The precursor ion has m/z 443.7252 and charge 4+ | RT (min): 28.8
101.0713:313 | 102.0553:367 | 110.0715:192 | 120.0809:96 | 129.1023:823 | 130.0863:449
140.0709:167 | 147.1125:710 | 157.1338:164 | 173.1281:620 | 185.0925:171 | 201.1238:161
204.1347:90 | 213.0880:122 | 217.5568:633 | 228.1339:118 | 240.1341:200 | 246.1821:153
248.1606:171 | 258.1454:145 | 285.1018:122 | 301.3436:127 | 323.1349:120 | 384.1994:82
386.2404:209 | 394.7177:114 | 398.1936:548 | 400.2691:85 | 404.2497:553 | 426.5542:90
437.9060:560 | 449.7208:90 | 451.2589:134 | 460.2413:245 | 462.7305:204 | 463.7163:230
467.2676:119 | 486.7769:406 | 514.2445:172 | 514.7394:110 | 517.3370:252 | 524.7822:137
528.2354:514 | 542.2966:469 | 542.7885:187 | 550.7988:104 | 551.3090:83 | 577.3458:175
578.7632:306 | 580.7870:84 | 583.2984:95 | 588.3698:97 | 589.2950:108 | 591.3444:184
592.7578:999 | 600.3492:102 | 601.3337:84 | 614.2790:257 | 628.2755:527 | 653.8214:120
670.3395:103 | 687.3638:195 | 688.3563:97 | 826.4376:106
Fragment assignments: y1 +K = 147.1125; y2 +V = 246.1821; y4 +GT = 404.2497; y5 +I = 517.3370; y6 +A = 588.3698; b6++ = 398.1936; b7++ +M = 463.7163; b8++ +E = 528.2354; b9++ +E = 592.7578; b10++ +A = 628.2755; y1-H2O = 129.1023; y1-NH3 = 130.0863; y4-H2O = 386.2404; internal GTV-H2O = 240.1341; internal GTV = 258.1454; immonium E = 102.0553; immonium H = 110.0715
Top hit: RERHSEMEEAIGTVK
Assignment confidence: 99%
Other possibilities: -
Mods: none; Precursor error: +1.9 ppm; Share of listed intensity explained: 45%; Bonds covered: 8 of 14; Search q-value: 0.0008; Organism: Mus musculus; Residues the ladder does not order: R1-E6, G12-T13

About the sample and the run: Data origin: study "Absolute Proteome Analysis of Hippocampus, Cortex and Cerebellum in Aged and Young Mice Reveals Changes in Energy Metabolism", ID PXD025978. organism=Mus musculus. Sample details: strain: C57BL/10J; extract: SDS lysate, MED FASP LysC and trypsin digest. Protein cleavage by trypsin. The instrument in this experiment was Q Exactive HF; ions were fragmented by HCD.